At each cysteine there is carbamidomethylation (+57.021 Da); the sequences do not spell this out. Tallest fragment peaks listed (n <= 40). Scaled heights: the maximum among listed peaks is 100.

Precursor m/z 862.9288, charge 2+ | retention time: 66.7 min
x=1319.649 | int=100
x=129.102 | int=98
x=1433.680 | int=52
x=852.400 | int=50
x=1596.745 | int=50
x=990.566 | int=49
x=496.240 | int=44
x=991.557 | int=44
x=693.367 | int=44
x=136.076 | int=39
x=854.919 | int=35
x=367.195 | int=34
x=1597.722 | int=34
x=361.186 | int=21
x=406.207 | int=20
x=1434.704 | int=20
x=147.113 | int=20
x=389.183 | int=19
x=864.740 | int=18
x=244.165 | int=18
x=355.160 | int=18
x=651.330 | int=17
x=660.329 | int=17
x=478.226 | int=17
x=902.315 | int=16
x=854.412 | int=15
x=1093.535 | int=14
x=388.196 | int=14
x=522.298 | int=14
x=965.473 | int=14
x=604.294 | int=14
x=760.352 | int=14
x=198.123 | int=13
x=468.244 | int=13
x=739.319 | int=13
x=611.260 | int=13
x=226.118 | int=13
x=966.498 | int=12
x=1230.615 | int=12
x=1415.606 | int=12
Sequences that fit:
  KYNPEQLLQDEGYK (99%)
Modifications: none | Elemental formula: C77H117N19O26 | Backbone bonds with an ion: 11 of 13 | Neutral mass: 1723.843 Da
Peak annotations:
mz,ion
129.102,y1-18
136.076,immonium Y
147.113,y1
355.160,int PEQ
367.195,y3
388.196,b3-18
389.183,b3-17
406.207,b3
468.244,int PEQL
478.226,y4-18
496.240,y4
611.260,y5
651.330,y11-18^2
660.329,y11^2
739.319,y6
760.352,b6
852.400,y7
854.412,p-17^2
965.473,y8
1093.535,y9
1319.649,y11
1433.680,y12
1596.745,y13

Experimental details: Sample source (organism): Homo sapiens. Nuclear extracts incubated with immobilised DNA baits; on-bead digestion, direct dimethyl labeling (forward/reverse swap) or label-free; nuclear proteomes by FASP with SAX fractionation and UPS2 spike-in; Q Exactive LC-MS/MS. Sample conditions: strain: K562; treatment: none (nuclear proteome); extract: nuclear extract, FASP digest; method: label-free, SAX fractionation; fraction: SAX pH 4. The digest was prepared with trypsin. MS/MS fragmentation: HCD.